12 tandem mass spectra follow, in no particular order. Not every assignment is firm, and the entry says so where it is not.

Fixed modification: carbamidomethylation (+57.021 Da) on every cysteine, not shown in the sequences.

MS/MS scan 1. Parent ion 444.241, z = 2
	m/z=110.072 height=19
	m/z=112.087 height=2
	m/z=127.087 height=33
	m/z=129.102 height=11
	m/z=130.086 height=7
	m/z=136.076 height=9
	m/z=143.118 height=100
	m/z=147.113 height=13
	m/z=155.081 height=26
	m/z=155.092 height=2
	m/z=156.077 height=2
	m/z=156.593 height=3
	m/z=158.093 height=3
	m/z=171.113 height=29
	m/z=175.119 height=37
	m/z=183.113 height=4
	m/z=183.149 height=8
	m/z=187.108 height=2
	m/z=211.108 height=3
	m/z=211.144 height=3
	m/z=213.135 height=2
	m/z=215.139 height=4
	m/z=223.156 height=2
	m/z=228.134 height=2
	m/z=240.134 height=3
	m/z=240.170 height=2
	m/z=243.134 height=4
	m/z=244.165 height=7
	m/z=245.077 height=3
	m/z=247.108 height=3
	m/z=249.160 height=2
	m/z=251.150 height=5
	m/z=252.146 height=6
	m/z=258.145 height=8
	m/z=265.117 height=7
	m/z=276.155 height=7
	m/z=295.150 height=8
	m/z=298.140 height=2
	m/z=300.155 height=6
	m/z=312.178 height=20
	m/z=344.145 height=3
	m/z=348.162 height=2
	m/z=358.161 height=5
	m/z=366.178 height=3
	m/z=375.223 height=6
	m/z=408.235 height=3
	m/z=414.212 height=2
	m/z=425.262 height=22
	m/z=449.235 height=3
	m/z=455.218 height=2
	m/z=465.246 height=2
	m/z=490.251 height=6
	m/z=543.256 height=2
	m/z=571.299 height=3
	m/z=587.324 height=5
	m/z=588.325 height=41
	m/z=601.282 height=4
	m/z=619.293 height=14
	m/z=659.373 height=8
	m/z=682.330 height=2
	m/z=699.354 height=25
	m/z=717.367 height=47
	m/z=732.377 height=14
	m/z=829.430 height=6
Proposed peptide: GLEYLHR - 85% or anything else - 15%
Mods: none | Matched intensity: 61%
Peak labels:
m/z 175.12: y1
m/z 312.18: y2
m/z 425.26: y3
m/z 588.33: y4
m/z 717.37: y5
m/z 171.11: b2
m/z 300.16: b3
m/z 158.09: y1-NH3
m/z 295.15: y2-NH3
m/z 408.24: y3-NH3
m/z 571.30: y4-NH3
m/z 699.35: y5-H2O
m/z 143.12: a2
m/z 215.14: int(LE-CO)
m/z 223.16: int(LH-CO)
m/z 243.13: int(LE)
m/z 251.15: int(LH)
m/z 414.21: int(YLH)
m/z 543.26: int(EYLH)
m/z 110.07: imm(H)
m/z 112.09: imm(R-NH3)
m/z 136.08: imm(Y)

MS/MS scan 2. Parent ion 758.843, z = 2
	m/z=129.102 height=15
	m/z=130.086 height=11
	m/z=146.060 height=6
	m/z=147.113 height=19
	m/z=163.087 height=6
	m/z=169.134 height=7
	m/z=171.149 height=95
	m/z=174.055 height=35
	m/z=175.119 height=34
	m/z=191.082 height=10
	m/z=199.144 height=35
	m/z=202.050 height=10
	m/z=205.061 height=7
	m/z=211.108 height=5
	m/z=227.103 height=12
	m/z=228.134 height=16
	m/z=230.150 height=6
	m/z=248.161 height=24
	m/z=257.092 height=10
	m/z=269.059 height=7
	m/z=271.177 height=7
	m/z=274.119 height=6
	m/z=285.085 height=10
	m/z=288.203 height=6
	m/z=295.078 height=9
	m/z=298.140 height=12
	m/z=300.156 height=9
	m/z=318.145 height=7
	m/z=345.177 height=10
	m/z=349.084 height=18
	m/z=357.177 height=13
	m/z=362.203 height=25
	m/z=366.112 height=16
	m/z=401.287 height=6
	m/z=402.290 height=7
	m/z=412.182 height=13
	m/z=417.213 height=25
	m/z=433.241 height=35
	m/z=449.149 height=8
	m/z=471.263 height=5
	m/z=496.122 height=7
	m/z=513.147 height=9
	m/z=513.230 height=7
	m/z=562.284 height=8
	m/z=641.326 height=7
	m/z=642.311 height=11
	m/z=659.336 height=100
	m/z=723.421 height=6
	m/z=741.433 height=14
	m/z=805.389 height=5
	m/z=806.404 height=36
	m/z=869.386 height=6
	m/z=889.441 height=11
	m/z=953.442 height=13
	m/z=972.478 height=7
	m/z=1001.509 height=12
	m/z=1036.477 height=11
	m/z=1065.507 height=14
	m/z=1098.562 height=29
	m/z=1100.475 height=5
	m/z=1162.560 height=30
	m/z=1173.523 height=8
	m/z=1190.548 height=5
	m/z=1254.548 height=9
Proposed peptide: unidentified

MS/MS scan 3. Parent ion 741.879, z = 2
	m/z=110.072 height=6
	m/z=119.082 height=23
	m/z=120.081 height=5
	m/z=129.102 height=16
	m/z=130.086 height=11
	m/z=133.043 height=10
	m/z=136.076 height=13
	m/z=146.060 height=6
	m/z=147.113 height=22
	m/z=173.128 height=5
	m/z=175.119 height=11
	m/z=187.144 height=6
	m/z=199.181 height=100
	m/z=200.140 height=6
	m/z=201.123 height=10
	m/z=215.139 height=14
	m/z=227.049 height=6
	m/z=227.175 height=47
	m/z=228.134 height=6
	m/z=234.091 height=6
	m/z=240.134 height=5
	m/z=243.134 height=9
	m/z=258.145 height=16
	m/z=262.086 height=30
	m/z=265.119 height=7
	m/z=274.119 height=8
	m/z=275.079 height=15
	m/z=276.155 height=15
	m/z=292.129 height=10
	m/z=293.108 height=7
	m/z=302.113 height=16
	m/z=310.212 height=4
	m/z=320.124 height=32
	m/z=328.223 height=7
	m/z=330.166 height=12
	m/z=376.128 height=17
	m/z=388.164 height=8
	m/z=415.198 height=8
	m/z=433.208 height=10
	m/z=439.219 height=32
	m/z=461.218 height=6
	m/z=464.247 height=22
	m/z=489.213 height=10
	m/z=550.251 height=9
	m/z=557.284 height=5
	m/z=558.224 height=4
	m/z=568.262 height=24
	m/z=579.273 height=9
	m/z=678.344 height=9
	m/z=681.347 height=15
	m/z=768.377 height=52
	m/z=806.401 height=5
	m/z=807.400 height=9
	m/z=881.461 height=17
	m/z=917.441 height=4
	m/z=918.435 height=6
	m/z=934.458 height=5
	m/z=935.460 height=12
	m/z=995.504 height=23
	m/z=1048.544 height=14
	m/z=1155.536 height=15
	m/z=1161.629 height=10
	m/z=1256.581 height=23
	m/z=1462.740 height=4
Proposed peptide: LLTAYVNCIMER - 50% or CARVWKLYEEK via the M+1 peak - 10% or anything else - 40%
The fragments do not clearly separate these candidates.
Peak labels, taking the likeliest candidate:
m/z 175.12: y1
m/z 461.22: y7++
m/z 1155.54: y9
m/z 1256.58: y10
m/z 227.18: b2
m/z 328.22: b3
m/z 935.46: b8
m/z 1048.54: b9
m/z 310.21: b3-H2O
m/z 917.44: b8-H2O
m/z 918.44: b8-NH3
m/z 199.18: a2
m/z 388.16: int(NCI)
m/z 133.04: imm(C(cam))
m/z 136.08: imm(Y)

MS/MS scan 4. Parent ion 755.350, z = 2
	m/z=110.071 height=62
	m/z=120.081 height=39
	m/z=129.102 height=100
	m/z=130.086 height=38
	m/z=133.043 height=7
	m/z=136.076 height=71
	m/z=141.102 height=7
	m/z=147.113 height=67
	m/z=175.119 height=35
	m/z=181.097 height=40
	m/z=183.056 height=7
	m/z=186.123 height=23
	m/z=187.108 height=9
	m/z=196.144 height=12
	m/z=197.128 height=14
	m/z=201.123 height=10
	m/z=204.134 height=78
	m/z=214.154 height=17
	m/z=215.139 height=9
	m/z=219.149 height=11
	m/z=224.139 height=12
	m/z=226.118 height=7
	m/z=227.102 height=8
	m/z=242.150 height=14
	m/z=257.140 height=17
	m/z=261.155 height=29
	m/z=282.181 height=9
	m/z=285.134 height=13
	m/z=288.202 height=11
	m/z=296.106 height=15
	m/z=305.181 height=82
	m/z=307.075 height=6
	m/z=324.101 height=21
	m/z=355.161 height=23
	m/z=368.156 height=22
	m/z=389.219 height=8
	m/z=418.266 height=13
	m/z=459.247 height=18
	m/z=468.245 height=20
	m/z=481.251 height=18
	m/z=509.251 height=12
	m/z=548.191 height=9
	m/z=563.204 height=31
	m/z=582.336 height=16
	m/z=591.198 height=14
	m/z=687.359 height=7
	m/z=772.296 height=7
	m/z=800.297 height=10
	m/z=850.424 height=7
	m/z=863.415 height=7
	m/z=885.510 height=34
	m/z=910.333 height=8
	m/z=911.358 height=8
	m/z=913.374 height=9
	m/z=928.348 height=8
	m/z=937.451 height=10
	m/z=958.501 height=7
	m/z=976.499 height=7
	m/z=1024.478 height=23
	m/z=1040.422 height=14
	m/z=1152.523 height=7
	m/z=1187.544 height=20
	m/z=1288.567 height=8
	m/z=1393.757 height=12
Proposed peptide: unidentified

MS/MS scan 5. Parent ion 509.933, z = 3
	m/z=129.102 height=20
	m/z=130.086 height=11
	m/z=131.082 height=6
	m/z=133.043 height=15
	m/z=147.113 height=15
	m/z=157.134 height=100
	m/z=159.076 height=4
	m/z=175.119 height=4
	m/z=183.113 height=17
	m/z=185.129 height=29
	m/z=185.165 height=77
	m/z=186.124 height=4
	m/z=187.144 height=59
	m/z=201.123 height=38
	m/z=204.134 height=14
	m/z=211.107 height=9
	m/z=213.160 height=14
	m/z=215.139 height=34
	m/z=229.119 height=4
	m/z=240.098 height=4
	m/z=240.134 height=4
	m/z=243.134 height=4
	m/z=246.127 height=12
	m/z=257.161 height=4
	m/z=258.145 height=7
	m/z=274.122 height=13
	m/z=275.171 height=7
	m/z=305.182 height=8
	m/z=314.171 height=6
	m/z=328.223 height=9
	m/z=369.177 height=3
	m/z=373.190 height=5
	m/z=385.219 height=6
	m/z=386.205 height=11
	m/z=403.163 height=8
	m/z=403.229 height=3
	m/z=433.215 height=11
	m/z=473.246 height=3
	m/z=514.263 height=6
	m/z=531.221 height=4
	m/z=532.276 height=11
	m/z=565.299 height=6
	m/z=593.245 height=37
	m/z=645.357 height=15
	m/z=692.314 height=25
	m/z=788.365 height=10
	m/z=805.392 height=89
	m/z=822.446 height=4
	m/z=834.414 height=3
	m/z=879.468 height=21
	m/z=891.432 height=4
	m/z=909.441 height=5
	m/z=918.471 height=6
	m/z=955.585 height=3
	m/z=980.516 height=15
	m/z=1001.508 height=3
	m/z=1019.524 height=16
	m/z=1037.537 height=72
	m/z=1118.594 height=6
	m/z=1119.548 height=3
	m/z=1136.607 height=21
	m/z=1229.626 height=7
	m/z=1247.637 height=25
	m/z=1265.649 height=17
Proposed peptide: unknown

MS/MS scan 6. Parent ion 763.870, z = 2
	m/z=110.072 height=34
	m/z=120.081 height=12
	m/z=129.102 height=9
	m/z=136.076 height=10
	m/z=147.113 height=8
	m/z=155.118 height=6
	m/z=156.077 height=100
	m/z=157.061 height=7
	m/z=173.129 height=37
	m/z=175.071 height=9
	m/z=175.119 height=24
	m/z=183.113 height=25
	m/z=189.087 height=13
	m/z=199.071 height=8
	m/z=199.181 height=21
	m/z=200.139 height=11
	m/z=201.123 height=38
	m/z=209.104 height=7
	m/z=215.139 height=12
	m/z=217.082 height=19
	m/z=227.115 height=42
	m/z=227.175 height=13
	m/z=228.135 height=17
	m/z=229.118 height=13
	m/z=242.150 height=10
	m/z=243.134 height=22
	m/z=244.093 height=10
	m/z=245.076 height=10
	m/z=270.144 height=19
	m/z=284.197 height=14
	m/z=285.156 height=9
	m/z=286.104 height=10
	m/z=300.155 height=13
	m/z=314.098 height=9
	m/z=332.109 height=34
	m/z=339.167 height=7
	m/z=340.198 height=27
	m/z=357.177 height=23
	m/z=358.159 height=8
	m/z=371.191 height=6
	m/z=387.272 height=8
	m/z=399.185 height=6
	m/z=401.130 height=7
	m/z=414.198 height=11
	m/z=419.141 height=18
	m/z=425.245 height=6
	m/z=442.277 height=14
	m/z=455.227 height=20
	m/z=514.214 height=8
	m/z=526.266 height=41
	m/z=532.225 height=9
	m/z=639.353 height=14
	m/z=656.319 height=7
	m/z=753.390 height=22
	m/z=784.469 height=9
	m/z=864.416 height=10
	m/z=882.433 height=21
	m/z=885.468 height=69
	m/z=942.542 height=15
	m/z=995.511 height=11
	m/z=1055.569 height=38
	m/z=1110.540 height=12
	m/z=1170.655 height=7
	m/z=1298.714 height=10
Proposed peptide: no peptide assigned

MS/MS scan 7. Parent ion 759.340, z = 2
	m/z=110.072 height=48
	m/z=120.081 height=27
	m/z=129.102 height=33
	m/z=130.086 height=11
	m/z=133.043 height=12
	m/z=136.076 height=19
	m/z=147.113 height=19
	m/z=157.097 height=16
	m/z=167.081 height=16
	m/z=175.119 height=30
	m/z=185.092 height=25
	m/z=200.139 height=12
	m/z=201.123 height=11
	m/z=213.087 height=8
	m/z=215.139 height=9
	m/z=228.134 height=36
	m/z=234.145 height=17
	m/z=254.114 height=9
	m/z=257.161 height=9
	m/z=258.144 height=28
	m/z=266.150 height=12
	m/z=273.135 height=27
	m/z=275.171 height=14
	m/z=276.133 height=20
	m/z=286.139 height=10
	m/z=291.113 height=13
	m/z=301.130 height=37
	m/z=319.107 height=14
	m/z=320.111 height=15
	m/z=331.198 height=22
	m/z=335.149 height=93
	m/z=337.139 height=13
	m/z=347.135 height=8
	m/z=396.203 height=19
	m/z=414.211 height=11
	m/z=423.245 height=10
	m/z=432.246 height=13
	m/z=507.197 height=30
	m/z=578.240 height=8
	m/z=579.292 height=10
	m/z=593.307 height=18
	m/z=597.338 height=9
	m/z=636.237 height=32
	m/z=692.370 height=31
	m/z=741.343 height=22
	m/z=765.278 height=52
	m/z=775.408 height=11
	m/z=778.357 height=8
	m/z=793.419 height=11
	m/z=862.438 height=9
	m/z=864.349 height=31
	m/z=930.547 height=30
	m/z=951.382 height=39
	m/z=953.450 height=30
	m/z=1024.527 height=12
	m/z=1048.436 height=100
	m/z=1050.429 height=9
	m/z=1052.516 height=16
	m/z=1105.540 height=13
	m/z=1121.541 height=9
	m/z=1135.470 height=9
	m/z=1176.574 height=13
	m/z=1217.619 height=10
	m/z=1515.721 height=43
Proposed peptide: no confident match

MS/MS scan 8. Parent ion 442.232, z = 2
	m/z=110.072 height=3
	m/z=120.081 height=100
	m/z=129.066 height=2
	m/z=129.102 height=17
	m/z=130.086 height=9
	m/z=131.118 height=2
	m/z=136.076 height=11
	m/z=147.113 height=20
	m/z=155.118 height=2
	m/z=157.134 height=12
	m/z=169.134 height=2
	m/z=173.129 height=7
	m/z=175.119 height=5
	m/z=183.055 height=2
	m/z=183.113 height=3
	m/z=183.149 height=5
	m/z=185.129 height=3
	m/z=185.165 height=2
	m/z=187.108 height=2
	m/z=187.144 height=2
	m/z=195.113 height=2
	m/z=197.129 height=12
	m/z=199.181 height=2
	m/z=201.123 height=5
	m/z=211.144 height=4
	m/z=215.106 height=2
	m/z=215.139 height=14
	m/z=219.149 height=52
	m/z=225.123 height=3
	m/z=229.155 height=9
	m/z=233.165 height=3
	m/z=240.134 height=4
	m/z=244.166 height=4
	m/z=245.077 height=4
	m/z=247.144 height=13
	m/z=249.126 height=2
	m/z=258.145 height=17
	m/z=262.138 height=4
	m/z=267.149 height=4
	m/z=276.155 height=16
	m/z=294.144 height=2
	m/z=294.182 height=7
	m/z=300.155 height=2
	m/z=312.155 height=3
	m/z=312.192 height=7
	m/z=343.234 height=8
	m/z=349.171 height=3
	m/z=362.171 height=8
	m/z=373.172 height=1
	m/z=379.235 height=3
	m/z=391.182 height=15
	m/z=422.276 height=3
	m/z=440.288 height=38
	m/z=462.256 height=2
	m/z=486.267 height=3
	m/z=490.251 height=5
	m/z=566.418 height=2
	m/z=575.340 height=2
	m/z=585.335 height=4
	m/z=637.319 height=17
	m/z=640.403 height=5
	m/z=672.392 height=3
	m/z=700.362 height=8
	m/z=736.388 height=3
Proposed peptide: FVFVDEK - 95%
Mods: none | Matched intensity: 55% | Source protein: 2-oxoglutarate and iron-dependent oxygenase domain-containing protein 3 (LOC118274049, A0A2H1W8T1)
Peak labels:
m/z 147.11: y1
m/z 276.16: y2
m/z 391.18: y3
m/z 490.25: y4
m/z 637.32: y5
m/z 736.39: y6
m/z 247.14: b2
m/z 129.10: y1-H2O
m/z 130.09: y1-NH3
m/z 258.15: y2-H2O
m/z 373.17: y3-H2O
m/z 219.15: a2
m/z 245.08: int(DE)
m/z 362.17: int(FVD)
m/z 120.08: imm(F)

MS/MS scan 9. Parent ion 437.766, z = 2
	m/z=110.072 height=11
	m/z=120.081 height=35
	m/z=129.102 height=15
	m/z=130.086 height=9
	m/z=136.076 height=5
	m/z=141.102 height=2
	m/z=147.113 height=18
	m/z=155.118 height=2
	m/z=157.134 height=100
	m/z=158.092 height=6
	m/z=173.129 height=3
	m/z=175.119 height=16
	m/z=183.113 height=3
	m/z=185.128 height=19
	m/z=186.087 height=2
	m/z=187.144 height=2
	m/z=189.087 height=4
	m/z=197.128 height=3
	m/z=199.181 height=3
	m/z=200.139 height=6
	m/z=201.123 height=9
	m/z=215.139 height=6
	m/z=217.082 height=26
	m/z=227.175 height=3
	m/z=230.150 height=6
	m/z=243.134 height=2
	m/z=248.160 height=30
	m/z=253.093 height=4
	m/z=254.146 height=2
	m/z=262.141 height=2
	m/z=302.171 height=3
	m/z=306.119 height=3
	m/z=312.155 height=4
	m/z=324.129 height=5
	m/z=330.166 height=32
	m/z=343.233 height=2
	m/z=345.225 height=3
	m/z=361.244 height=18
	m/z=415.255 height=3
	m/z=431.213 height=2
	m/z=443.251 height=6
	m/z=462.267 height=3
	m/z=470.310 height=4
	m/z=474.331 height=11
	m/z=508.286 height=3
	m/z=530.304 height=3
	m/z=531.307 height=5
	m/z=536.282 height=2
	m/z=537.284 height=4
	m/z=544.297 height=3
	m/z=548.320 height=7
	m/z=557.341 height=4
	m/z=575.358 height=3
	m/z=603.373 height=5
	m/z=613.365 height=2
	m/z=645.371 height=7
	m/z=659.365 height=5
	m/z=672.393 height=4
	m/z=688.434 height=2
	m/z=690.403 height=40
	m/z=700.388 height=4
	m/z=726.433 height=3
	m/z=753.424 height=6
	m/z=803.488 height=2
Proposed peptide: ALSEILTK - 98%
Mods: none | Matched intensity: 67%
Peak labels:
m/z 147.11: y1
m/z 248.16: y2
m/z 361.24: y3
m/z 474.33: y4
m/z 603.37: y5
m/z 690.40: y6
m/z 803.49: y7
m/z 185.13: b2
m/z 129.10: y1-H2O
m/z 130.09: y1-NH3
m/z 230.15: y2-H2O
m/z 343.23: y3-H2O
m/z 672.39: y6-H2O
m/z 157.13: a2
m/z 173.13: int(LS-CO)
m/z 183.11: int(LS-H2O)
m/z 187.14: int(LT-CO)
m/z 189.09: int(SE-CO)
m/z 197.13: int(LT-H2O)
m/z 199.18: int(IL-CO)
m/z 201.12: int(LS)
m/z 215.14: int(LT)
m/z 217.08: int(SE)
m/z 227.18: int(IL)
m/z 243.13: int(EI)
m/z 312.16: int(LSE-H2O)
m/z 330.17: int(LSE)
m/z 443.25: int(LSEI)

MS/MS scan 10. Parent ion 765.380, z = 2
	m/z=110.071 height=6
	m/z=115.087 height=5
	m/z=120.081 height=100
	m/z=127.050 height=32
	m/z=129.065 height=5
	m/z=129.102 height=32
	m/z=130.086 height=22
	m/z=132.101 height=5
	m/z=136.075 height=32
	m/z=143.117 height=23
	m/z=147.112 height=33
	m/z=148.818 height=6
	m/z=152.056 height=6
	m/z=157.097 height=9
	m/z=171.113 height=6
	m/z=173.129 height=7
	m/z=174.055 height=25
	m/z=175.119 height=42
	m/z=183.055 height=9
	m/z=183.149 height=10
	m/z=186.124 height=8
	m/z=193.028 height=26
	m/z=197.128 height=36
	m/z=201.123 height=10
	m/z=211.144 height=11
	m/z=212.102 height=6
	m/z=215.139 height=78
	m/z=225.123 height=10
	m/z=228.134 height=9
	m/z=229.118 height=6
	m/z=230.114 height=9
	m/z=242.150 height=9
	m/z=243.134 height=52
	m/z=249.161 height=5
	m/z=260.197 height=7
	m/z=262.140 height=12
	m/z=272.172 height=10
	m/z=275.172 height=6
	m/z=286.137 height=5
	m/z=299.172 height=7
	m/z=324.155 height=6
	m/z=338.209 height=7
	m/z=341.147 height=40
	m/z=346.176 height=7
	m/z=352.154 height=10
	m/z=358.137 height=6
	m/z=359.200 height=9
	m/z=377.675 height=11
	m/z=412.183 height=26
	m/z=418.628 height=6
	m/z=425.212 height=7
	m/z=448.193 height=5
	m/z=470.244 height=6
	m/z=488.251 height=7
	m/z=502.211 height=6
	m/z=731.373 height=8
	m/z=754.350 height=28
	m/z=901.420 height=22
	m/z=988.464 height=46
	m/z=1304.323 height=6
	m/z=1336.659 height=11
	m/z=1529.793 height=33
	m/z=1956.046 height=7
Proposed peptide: not identified

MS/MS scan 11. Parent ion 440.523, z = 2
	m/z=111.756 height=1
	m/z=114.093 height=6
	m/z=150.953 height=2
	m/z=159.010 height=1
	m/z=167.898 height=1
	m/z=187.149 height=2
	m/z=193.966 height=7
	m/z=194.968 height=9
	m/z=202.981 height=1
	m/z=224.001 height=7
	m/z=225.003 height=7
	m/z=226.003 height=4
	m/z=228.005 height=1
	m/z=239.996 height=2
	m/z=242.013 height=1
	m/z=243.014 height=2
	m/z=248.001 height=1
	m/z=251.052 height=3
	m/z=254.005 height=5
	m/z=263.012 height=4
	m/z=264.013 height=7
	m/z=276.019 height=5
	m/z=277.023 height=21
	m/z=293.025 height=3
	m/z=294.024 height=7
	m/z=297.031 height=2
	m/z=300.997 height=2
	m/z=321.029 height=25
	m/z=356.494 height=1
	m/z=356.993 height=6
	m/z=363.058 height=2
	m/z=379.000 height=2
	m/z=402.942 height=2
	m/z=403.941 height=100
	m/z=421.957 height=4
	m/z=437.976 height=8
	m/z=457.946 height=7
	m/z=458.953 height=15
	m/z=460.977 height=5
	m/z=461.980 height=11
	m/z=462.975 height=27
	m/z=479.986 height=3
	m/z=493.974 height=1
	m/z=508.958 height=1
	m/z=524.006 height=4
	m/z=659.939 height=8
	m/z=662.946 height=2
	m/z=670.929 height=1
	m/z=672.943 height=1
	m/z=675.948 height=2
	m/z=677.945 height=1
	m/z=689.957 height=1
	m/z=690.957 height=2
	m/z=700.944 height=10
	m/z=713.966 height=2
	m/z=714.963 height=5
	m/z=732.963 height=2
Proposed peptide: no reliable match

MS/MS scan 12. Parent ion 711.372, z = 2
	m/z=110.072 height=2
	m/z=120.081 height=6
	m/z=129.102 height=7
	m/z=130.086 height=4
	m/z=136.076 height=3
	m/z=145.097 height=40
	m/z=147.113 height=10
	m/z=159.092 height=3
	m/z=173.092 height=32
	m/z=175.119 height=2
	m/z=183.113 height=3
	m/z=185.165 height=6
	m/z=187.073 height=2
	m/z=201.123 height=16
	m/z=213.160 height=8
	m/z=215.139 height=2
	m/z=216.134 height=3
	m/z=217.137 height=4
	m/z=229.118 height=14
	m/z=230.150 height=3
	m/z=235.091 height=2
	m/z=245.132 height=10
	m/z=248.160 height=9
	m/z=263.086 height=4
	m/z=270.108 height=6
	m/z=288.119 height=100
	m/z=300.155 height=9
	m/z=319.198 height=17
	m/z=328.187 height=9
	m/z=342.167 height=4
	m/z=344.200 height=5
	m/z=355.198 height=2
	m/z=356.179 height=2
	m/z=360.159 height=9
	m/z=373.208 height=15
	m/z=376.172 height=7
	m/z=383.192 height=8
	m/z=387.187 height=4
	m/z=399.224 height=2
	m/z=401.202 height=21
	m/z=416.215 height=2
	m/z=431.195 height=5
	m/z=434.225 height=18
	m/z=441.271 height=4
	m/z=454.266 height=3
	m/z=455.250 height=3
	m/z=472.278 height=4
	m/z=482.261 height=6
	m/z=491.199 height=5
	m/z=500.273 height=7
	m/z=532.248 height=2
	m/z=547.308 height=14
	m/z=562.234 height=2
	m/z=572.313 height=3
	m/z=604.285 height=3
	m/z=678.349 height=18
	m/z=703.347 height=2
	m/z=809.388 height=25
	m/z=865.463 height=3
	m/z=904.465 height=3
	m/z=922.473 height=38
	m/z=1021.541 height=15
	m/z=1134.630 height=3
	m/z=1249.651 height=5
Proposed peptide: no peptide assigned

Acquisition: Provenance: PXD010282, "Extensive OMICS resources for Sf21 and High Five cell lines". Organisms in this study: Spodoptera frugiperda and Trichoplusia ni. The protease here was trypsin. Where isotope peaks gave a fragment's charge, it was converted to its singly charged m/z.